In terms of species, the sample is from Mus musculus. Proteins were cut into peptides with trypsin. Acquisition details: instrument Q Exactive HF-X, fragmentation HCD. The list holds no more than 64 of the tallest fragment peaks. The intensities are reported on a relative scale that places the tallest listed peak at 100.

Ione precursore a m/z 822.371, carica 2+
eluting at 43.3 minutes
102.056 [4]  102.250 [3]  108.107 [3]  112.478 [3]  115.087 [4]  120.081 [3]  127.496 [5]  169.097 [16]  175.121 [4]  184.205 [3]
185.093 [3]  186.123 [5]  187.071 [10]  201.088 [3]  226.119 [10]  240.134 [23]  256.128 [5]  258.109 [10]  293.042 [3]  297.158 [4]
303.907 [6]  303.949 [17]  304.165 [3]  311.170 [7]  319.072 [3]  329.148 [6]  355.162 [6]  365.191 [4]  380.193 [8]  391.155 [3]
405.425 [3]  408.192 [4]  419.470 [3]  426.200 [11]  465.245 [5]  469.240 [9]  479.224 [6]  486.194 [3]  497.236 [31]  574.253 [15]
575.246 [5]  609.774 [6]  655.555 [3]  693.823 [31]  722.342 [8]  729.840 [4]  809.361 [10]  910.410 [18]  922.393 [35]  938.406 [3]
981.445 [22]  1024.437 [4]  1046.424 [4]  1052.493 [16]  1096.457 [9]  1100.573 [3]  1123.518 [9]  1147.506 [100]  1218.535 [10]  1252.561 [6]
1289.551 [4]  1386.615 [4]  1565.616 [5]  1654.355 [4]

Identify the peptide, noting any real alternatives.
  GEAPAAPQPSMSSEER (0.99)

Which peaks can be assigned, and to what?
Imm-E (102.06) | int AP (169.10) | y(1) (175.12) | int PS (185.09) | b(2) (187.07) | int EA (201.09) | int PQ (226.12) | int APA (240.13) | b(3) (258.11) | int APQ (297.16) | y(2) (304.17) | int APAA (311.17) | b(4) (355.16) | b(5)-18 (408.19) | b(5) (426.20) | int PAAPQ (465.25) | a(6) (469.24) | b(6)-18 (479.22) | b(6) (497.24) | y(10)^2+ (574.25) | y(11)^2+ (609.77) | y(13)^2+ (693.82) | b(8) (722.34) | y(8) (922.39) | y(10) (1147.51) | y(11) (1218.54) | y(13) (1386.62)

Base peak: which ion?
That peak, m/z 1147.506, is y(10): the last 10 residues (PQPSMSSEER), charge 1+.